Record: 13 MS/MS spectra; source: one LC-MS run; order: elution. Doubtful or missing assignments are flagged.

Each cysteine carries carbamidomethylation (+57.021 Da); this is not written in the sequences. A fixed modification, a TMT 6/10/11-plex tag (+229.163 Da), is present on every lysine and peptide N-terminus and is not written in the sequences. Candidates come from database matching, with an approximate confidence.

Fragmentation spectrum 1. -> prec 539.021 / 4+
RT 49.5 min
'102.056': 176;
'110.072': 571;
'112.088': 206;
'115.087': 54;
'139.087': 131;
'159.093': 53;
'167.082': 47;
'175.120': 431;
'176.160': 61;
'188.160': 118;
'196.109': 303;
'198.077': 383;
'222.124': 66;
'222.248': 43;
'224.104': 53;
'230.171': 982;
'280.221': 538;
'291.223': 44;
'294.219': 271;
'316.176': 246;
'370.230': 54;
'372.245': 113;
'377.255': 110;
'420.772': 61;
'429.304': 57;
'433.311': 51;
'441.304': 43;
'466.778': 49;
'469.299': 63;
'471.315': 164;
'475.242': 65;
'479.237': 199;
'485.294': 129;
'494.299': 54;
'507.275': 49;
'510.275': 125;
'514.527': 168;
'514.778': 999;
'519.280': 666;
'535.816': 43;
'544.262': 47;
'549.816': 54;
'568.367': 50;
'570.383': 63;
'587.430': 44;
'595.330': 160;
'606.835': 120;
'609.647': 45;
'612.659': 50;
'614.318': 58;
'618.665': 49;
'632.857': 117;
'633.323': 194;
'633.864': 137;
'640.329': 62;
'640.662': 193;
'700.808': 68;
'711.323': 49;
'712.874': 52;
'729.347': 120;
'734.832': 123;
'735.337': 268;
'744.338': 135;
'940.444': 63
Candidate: KPS[+79.9663]SEEGGPDRNWR
Est. probability: 0.80
Other possibilities: KPSS[+79.9663]EEGGPDRNWR 0.20
The doubt is over which residue is modified.
Assignments (first sequence): imm(E) at 102.056; imm(R-NH3) at 112.088; imm(W) at 159.093; y1 at 175.120; tag ion at 230.171; b1²⁺ at 294.219; y4²⁺ at 316.176; b3-H3PO4²⁺ at 377.255; b4-H3PO4²⁺ at 420.772; y3 at 475.242; y8²⁺ at 479.237; b5-H3PO4²⁺ at 485.294; parent-H3PO4⁴⁺ at 514.527; b6-H3PO4²⁺ at 549.816; b1 at 587.430; b8-H3PO4²⁺ at 606.835; y4-NH3 at 614.318; b10-H3PO4²⁺ at 712.874; y5-NH3 at 729.347; y13-H3PO4²⁺ at 734.832; y8-NH3 at 940.444

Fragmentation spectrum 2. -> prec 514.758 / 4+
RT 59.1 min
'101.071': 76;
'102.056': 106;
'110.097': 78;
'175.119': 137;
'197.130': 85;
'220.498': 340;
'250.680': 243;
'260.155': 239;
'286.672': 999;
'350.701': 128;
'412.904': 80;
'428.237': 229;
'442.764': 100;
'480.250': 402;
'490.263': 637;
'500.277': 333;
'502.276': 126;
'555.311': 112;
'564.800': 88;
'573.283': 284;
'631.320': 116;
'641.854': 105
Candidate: RADQLADES[+79.9663]LESTRR
Est. probability: 0.95
Modifications: phosphorylation on S9
Elemental formula: C77[13C]4H140N26[15N]O33P
Explained intensity: 77%
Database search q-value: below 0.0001
Stretches of unproven order: R1-D3, L5-A6, S9-E11, S12-R14
Assignments: imm(Q) at 101.071; imm(E) at 102.056; y1 at 175.119; y4²⁺ at 260.155; b3²⁺ at 286.672; b4²⁺ at 350.701; b6²⁺ at 442.764; y8-H3PO4²⁺ at 480.250; parent-H3PO4⁴⁺ at 490.263; b7²⁺ at 500.277; y4-NH3 at 502.276; b3-NH3 at 555.311; b8²⁺ at 564.800; y10-H3PO4²⁺ at 573.283; y5-NH3 at 631.320

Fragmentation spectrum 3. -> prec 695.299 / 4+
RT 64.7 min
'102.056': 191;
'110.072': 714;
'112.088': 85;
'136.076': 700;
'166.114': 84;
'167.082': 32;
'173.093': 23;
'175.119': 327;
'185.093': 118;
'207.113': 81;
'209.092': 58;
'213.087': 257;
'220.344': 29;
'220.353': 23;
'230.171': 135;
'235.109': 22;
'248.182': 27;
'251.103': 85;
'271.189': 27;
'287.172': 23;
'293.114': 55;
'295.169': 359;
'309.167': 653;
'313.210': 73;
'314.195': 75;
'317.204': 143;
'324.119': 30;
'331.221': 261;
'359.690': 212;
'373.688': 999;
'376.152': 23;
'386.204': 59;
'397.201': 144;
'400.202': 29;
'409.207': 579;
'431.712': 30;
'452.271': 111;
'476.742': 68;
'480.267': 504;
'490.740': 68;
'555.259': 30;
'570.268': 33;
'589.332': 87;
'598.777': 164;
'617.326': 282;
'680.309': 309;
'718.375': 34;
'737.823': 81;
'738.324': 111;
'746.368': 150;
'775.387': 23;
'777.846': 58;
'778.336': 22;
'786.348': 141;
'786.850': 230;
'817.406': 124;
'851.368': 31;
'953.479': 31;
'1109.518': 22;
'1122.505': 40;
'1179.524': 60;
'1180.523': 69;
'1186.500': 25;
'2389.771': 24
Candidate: SYHEAYEPDYGGGYS[+79.9663]PSYDRR
Est. probability: 0.95
Modifications: phosphorylation on S15
Elemental formula: C117[13C]4H166N30[15N]O43P
Explained intensity: 87%
Stretches of unproven order: P8-S15, P16-D19
Assignments: imm(E) at 102.056; imm(H) at 110.072; imm(R-NH3) at 112.088; imm(Y) at 136.076; y2²⁺ at 166.114; int PS-H2O at 167.082; y1 at 175.119; int PS at 185.093; int AY-CO at 207.113; int PD at 213.087; tag ion at 230.171; int AY at 235.109; int SY at 251.103; int YE at 293.114; b3²⁺ at 309.167; y2-H2O at 313.210; y2-NH3 at 314.195; b1 at 317.204; y2 at 331.221; b4²⁺ at 373.688; int PDY at 376.152; y6²⁺ at 397.201; b5-H2O²⁺ at 400.202; b5²⁺ at 409.207; y7-H3PO4²⁺ at 431.712; a2 at 452.271; b2 at 480.267; b6²⁺ at 490.740; b7²⁺ at 555.259; y10-H3PO4²⁺ at 570.268; a3 at 589.332; y11-H3PO4²⁺ at 598.777; b3 at 617.326; y12-H3PO4²⁺ at 680.309; a4 at 718.375; y13-H3PO4²⁺ at 737.823; y13-H3PO4²⁺ M+1 at 738.324; b4 at 746.368; y6-H2O at 775.387; y14-H3PO4²⁺ at 786.348; y14-H3PO4²⁺ M+1 at 786.850; b5 at 817.406; b7 at 1109.518

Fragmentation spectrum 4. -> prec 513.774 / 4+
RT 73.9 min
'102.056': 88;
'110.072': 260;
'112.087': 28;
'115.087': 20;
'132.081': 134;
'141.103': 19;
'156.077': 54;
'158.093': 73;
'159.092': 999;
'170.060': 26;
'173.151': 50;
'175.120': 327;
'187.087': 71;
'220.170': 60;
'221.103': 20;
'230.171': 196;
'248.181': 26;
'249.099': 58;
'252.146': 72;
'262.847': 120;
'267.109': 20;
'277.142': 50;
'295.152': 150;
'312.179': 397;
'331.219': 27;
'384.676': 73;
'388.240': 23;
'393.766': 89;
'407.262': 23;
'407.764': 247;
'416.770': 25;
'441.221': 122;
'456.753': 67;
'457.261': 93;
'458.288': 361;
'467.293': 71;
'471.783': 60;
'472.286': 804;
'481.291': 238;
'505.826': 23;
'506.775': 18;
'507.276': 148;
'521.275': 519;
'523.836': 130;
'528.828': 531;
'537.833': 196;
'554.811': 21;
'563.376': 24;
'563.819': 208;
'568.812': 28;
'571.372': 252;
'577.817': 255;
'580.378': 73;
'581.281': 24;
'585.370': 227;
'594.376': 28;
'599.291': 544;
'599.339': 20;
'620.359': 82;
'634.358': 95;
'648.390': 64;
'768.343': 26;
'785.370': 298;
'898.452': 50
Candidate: TGS[+79.9663]KELLWSAEHR
Est. probability: 0.95
Modifications: phosphorylation on S3
Elemental formula: C82[13C]8H145N22[15N]2O28P
Explained intensity: 70%
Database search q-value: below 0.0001
Stretches of unproven order: S3-K4, S9-A10
Assignments: imm(E) at 102.056; imm(H) at 110.072; imm(R-NH3) at 112.087; y1-NH3 at 158.093; imm(W) at 159.092; y1 at 175.120; tag ion at 230.171; int EH-H2O at 249.099; int EH at 267.109; y2-NH3 at 295.152; y2 at 312.179; b1 at 331.219; y6-NH3²⁺ at 384.676; b2 at 388.240; b4-H3PO4²⁺ at 407.764; y3 at 441.221; b4²⁺ at 456.753; b3-H3PO4 at 457.261; b5-H3PO4²⁺ at 472.286; b5²⁺ at 521.275; b6-H3PO4²⁺ at 528.828; b6-H2O²⁺ at 568.812; b6²⁺ at 577.817; y5-H2O at 581.281; b7-H3PO4²⁺ at 585.370; y5 at 599.291; b7²⁺ at 634.358; y6-NH3 at 768.343; y6 at 785.370; y7 at 898.452

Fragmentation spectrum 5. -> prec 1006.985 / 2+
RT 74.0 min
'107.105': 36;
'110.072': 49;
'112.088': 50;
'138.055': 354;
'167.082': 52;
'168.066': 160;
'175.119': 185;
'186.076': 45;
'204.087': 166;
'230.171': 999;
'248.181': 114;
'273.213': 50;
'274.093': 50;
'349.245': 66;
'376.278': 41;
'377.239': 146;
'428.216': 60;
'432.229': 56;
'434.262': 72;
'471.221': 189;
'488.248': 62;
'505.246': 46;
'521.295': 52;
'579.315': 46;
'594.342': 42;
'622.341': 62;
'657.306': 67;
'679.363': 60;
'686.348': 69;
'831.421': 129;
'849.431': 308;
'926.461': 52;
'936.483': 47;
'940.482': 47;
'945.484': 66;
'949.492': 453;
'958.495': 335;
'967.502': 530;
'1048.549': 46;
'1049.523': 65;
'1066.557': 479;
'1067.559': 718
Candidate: FGSTGST[+79.9663]PPVSPTPSER
Est. probability: 0.70
Other possibilities: FGSTGS[+79.9663]TPPVSPTPSER 0.25
The doubt is over which residue is modified.
Assignments (first sequence): imm(R-NH3) at 112.088; y1 at 175.119; tag ion at 230.171; a1 at 349.245; b1 at 377.239; y8-NH3²⁺ at 428.216; b2 at 434.262; y4-NH3 at 471.221; y4 at 488.248; b3 at 521.295; int PPVSPT at 579.315; a4 at 594.342; b4 at 622.341; b5 at 679.363; y6 at 686.348; b7-H3PO4 at 849.431; y10-H2O at 1048.549; y10-NH3 at 1049.523; y10 at 1066.557

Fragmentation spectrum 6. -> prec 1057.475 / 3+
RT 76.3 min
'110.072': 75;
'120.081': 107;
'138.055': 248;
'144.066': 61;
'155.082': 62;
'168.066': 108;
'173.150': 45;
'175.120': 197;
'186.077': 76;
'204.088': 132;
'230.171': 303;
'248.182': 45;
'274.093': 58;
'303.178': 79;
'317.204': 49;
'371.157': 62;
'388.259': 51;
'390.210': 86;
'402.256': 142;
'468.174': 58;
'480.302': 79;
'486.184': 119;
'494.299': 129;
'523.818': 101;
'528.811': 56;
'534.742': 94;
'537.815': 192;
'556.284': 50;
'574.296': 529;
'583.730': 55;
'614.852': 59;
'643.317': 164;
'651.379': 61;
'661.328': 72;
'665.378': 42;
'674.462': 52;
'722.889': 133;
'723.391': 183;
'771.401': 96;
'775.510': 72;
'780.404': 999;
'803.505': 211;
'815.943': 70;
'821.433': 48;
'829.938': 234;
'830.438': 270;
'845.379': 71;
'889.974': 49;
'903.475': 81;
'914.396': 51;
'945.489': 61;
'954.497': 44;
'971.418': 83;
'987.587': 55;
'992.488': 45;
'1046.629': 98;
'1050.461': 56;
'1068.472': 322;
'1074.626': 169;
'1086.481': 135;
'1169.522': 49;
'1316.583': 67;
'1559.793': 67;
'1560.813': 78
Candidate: SKEPSSPGTDDVFT[+79.9663]PGSSDS[+79.9663]PSSQR
Est. probability: 0.75
Other possibilities: SKEPSSPGTDDVFT[+79.9663]PGSS[+79.9663]DSPSSQR 0.10; SKEPSSPGTDDVFTPGS[+79.9663]SDS[+79.9663]PSSQR 0.10
The doubt is over which residue is modified.
Assignments (first sequence): imm(F) at 120.081; int PG at 155.082; y1 at 175.120; tag ion at 230.171; y2 at 303.178; b1 at 317.204; int PGTD at 371.157; y3 at 390.210; b3²⁺ at 402.256; int PGTDD at 486.184; b5²⁺ at 494.299; b6-H2O²⁺ at 528.811; b6²⁺ at 537.815; y5-H2O at 556.284; y5 at 574.296; y11-H2O²⁺ at 583.730; b8²⁺ at 614.852; y6-H3PO4 at 643.317; b9²⁺ at 665.378; b2 at 674.462; b10²⁺ at 722.889; b10²⁺ M+1 at 723.391; b11-H2O²⁺ at 771.401; a3 at 775.510; b11²⁺ at 780.404; b3 at 803.505; b12²⁺ at 829.938; b12²⁺ M+1 at 830.438; y8-H3PO4 at 845.379; b13²⁺ at 903.475; b5 at 987.587; a6 at 1046.629; b6 at 1074.626; y11-H3PO4 at 1086.481; b11 at 1559.793

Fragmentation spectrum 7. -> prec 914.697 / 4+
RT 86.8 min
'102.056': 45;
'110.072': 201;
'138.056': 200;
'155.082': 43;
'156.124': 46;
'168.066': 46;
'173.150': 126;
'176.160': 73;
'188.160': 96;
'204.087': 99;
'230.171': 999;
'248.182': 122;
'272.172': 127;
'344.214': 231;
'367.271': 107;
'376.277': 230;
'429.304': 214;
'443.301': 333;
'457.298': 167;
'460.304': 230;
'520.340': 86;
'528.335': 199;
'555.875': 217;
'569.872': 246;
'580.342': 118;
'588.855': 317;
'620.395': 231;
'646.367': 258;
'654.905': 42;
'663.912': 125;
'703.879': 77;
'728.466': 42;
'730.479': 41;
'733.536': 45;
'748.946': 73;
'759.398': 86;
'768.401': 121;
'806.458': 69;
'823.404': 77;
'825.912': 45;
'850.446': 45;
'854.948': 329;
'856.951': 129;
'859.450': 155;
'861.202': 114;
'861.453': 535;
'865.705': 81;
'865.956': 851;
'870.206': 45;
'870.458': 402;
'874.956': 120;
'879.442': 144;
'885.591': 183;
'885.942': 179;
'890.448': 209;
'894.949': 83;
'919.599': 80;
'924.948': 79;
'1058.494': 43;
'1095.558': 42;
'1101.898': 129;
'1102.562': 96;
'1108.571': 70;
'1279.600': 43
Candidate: NLAKPGVTSTS[+79.9663]DS[+79.9663]EDEDDQEGEKK
Est. probability: 0.40
Other possibilities: NLAKPGVTS[+79.9663]TSDS[+79.9663]EDEDDQEGEKK 0.35; NLAKPGVTST[+79.9663]SDS[+79.9663]EDEDDQEGEKK 0.20
The doubt is over which residue is modified.
Assignments (first sequence): imm(E) at 102.056; int PG at 155.082; tag ion at 230.171; b1 at 344.214; y2²⁺ at 367.271; y1 at 376.277; a2 at 429.304; b4²⁺ at 443.301; b2 at 457.298; y4²⁺ at 460.304; b6²⁺ at 520.340; b3 at 528.335; b7²⁺ at 569.872; y6-NH3²⁺ at 580.342; y6²⁺ at 588.855; b8²⁺ at 620.395; y7²⁺ at 646.367; b9-H2O²⁺ at 654.905; b9²⁺ at 663.912; y8²⁺ at 703.879; y2 at 733.536; b11-H3PO4²⁺ at 748.946; y9-H2O²⁺ at 759.398; y9²⁺ at 768.401; b12-H3PO4²⁺ at 806.458; y10²⁺ at 825.912; b4 at 885.591; y4 at 919.599; y12-H3PO4²⁺ at 924.948

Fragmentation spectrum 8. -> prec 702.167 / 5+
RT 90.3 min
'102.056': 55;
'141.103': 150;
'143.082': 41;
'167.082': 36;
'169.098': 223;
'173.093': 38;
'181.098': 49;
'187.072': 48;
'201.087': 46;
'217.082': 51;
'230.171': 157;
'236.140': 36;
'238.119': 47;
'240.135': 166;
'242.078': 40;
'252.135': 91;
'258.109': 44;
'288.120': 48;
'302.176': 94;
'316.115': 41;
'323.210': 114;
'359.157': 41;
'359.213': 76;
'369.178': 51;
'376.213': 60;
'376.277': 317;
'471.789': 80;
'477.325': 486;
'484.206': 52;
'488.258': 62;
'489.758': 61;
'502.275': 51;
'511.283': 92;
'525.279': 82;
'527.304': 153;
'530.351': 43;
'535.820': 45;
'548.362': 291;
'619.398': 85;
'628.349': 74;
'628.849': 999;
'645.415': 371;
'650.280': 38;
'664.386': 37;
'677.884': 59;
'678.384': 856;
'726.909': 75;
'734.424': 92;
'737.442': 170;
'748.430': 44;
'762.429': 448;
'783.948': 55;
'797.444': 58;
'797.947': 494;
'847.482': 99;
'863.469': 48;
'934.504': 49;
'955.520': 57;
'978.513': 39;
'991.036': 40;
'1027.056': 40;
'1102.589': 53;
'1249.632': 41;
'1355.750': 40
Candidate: EEPKQADVPAAVTDAAATT[+79.9663]PAAEDAATK
Est. probability: 0.75
Other possibilities: EEPKQADVPAAVTDAAAT[+79.9663]TPAAEDAATK 0.20
The doubt is over which residue is modified.
Assignments (first sequence): imm(E) at 102.056; int PA-CO at 141.103; int AA at 143.082; int PA at 169.098; int AT at 173.093; int AD at 187.072; int AE at 201.087; int TD at 217.082; tag ion at 230.171; int PAA at 240.135; int DAA at 258.109; int TDA at 288.120; int AED at 316.115; int TDAA at 359.157; b1 at 359.213; int PAAE at 369.178; y1 at 376.277; b4²⁺ at 471.789; y2 at 477.325; int PAAED at 484.206; b2 at 488.258; b5-NH3²⁺ at 527.304; y3-H2O at 530.351; b5²⁺ at 535.820; y3 at 548.362; y4 at 619.398; b7²⁺ at 628.849; b8²⁺ at 678.384; b9²⁺ at 726.909; y5 at 734.424; b10²⁺ at 762.429; b11²⁺ at 797.947; b12²⁺ at 847.482; y6 at 863.469; y7 at 934.504; b14²⁺ at 955.520; b15²⁺ at 991.036; y9 at 1102.589; b8 at 1355.750

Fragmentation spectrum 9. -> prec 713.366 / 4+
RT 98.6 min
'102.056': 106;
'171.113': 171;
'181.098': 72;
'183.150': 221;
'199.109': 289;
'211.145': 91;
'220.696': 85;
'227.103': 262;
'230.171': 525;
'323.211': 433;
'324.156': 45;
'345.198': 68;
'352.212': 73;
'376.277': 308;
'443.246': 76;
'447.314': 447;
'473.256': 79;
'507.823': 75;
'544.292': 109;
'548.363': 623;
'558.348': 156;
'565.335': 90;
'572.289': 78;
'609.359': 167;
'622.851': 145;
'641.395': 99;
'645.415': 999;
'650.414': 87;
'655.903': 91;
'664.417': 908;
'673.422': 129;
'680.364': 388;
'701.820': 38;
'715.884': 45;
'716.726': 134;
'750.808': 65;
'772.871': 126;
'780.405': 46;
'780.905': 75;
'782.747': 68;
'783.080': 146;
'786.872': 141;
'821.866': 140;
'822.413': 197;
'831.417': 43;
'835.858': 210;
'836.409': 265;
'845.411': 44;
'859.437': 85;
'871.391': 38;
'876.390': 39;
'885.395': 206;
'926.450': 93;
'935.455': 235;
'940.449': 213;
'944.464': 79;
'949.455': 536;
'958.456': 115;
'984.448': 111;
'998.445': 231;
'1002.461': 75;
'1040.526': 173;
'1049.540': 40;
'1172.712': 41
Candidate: GSS[+79.9663]EESVDEDRGLVPEPLPTAK
Est. probability: 0.40
Other possibilities: GS[+79.9663]SEESVDEDRGLVPEPLPTAK 0.40; GSSEES[+79.9663]VDEDRGLVPEPLPTAK 0.20
The doubt is over which residue is modified.
Assignments (first sequence): imm(E) at 102.056; int GL at 171.113; int PT-H2O at 181.098; int PL-CO at 183.150; int PT at 199.109; int PL at 211.145; int PE at 227.103; tag ion at 230.171; y4²⁺ at 323.211; int PEP at 324.156; y1 at 376.277; b3-H3PO4 at 443.246; y2 at 447.314; y3 at 548.363; b4-H3PO4 at 572.289; y4 at 645.415; b11-H3PO4²⁺ at 701.820; b11²⁺ at 750.808; b13-H3PO4²⁺ at 786.872; b13²⁺ at 835.858; b14-H3PO4²⁺ at 836.409; b14-H2O²⁺ at 876.390; b14²⁺ at 885.395; b16-H3PO4²⁺ at 949.455; b16²⁺ at 998.445; b8-H3PO4 at 1002.461

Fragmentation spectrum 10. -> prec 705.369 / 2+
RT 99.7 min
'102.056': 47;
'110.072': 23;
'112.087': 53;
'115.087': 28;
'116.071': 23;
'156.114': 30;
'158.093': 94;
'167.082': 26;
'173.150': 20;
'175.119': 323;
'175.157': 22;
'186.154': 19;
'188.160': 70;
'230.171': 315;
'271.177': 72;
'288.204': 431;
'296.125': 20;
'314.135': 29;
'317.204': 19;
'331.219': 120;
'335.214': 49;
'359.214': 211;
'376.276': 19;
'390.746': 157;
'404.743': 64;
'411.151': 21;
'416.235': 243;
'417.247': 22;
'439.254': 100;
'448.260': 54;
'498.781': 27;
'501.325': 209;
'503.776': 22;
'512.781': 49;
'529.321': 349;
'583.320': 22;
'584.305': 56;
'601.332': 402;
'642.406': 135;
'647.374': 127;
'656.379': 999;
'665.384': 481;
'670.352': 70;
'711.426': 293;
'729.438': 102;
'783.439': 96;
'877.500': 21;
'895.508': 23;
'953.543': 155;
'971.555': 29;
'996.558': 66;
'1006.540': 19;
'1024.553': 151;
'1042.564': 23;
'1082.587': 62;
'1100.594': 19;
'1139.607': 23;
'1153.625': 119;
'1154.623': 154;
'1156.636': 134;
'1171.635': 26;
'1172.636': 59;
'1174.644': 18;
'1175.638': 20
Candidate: EGILS[+79.9663]PSELR
Est. probability: 0.99
Modifications: phosphorylation on S5
Elemental formula: C55[13C]4H102N14[15N]O22P
Explained intensity: 68%
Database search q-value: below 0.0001
Stretches of unproven order: P6-S7
Assignments: imm(E) at 102.056; imm(R-NH3) at 112.087; y1-NH3 at 158.093; y1 at 175.119; tag ion at 230.171; y2-NH3 at 271.177; y2 at 288.204; int PSE-H2O at 296.125; int PSE at 314.135; a1 at 331.219; b1 at 359.214; b2 at 416.235; y3 at 417.247; a3 at 501.325; b3 at 529.321; y5-H2O at 583.320; y5-NH3 at 584.305; y5 at 601.332; b4 at 642.406; parent-H3PO4²⁺ at 656.379; y6-H3PO4 at 670.352; b5-H3PO4 at 711.426; y7-H3PO4 at 783.439; b7-H3PO4 at 895.508; y9-H3PO4 at 953.543; b8-H3PO4 at 1024.553

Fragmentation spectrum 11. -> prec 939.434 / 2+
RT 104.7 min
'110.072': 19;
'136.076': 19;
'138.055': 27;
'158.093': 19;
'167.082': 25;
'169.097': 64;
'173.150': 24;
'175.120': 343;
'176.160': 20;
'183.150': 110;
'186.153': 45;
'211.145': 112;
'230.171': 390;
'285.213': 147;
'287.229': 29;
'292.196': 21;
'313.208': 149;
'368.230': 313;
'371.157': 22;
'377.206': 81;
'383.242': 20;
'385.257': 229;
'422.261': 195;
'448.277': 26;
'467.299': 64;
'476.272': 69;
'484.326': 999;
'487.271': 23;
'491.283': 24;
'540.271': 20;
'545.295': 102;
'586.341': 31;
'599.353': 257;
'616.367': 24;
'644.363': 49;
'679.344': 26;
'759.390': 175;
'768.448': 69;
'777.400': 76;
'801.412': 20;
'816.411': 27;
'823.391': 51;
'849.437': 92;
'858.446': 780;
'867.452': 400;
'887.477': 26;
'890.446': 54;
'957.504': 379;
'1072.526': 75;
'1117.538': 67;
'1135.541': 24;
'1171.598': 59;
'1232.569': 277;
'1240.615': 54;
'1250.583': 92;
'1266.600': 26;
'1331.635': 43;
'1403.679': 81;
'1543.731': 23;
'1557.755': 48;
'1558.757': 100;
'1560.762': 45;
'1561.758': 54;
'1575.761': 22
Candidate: M[+15.9949]YS[+79.9663]VDGVSDDVPIR
Est. probability: 0.99
Modifications: oxidation on M1 and phosphorylation on S3
Elemental formula: C74[13C]4H126N18[15N]O30PS
Explained intensity: 51%
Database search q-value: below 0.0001
Stretches of unproven order: G6-V7, S8-D9, P12-I13
Assignments: imm(Y) at 136.076; y1-NH3 at 158.093; y1 at 175.120; int PI-CO at 183.150; int PI at 211.145; tag ion at 230.171; y3-NH3 at 368.230; b1 at 377.206; y3 at 385.257; y4-NH3 at 467.299; b2-CH4SO at 476.272; y4 at 484.326; b2 at 540.271; y5 at 599.353; y7 at 801.412; b5-H3PO4 at 823.391; parent-H3PO4²⁺ at 890.446; y9 at 957.504; y10 at 1072.526; y11 at 1171.598; y12-H3PO4 at 1240.615; y13-H3PO4 at 1403.679

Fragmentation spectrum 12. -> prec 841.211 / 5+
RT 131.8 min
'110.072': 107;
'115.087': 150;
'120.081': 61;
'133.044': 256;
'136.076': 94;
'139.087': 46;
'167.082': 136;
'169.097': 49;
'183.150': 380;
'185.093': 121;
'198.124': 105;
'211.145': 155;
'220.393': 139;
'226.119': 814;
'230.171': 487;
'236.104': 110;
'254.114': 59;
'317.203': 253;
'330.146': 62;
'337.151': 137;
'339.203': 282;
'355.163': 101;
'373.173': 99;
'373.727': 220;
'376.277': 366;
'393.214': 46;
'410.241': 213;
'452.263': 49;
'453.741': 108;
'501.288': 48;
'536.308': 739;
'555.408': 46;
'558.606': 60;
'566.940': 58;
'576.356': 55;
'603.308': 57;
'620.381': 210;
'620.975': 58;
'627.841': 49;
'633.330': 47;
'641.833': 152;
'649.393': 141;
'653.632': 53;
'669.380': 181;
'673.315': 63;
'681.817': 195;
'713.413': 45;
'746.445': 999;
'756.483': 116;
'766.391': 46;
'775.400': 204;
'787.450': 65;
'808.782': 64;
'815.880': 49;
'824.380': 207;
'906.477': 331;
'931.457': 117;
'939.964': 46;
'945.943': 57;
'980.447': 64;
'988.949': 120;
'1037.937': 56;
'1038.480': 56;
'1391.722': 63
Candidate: SPSVS[+79.9663]PDRGST[+79.9663]PTSPYSVPQIAPLPSSTLCPICK
Est. probability: 0.35
Other possibilities: SPSVS[+79.9663]PDRGSTPTS[+79.9663]PYSVPQIAPLPSSTLCPICK 0.30; SPSVS[+79.9663]PDRGS[+79.9663]TPTSPYSVPQIAPLPSSTLCPICK 0.10
The doubt is over which residue is modified.
Assignments (first sequence): imm(C(cam)) at 133.044; imm(Y) at 136.076; tag ion at 230.171; b1 at 317.203; int PQI at 339.203; int PSST at 373.173; y4²⁺ at 373.727; y1 at 376.277; int PQIA at 410.241; y5²⁺ at 453.741; b3 at 501.288; y2 at 536.308; int PQIAPL at 620.381; y3 at 649.393; b5-H3PO4 at 669.380; b11-H3PO4²⁺ at 681.817; y4 at 746.445; b14-H3PO4²⁺ at 824.380; y5 at 906.477; b17-H2O²⁺ at 1037.937; y10 at 1391.722

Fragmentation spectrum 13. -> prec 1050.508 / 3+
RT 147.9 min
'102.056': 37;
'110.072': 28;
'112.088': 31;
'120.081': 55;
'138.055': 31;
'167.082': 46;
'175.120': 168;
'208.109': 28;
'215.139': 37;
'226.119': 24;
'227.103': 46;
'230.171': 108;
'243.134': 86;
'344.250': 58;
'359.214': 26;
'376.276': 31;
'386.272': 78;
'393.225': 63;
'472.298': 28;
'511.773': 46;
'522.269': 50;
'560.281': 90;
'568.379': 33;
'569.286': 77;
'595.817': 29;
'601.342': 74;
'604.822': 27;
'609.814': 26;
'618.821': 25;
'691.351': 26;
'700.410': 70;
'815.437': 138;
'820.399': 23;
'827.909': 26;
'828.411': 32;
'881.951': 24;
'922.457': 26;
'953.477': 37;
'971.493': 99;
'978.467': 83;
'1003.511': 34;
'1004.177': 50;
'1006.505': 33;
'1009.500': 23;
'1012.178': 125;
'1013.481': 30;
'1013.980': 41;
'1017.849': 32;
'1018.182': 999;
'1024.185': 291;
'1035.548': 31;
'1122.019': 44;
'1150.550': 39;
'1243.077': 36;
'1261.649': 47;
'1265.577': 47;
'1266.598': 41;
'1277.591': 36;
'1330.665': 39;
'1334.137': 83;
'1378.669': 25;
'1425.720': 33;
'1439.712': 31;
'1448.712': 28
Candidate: EIEVDSS[+79.9663]PSVLEILDTAGTEQFASM[+15.9949]R
Est. probability: 0.35
Other possibilities: EIEVDSSPSVLEILDT[+79.9663]AGTEQFASM[+15.9949]R 0.15; EIEVDSSPSVLEILDTAGTEQFAS[+79.9663]M[+15.9949]R 0.10; EIEVDS[+79.9663]SPSVLEILDTAGTEQFASM[+15.9949]R 0.10
The doubt is over which residue is modified.
Assignments (first sequence): imm(E) at 102.056; imm(R-NH3) at 112.088; imm(F) at 120.081; y1 at 175.120; tag ion at 230.171; b1 at 359.214; b2 at 472.298; b3 at 601.342; y6-CH4SO at 691.351; b4 at 700.410; b5 at 815.437; y7-CH4SO at 820.399; b7-H3PO4 at 971.493; y9-CH4SO at 978.467; parent-H3PO4³⁺ at 1017.849; y11-CH4SO at 1150.550; y12-CH4SO at 1265.577; y13-CH4SO at 1378.669

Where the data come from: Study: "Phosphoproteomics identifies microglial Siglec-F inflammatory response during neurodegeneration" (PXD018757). This sample is of Mus musculus origin. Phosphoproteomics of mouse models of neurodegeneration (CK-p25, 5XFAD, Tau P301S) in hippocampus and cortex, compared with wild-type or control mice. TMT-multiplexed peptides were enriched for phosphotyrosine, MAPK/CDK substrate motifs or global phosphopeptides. Digest: trypsin. Note that fragmentation was by HCD.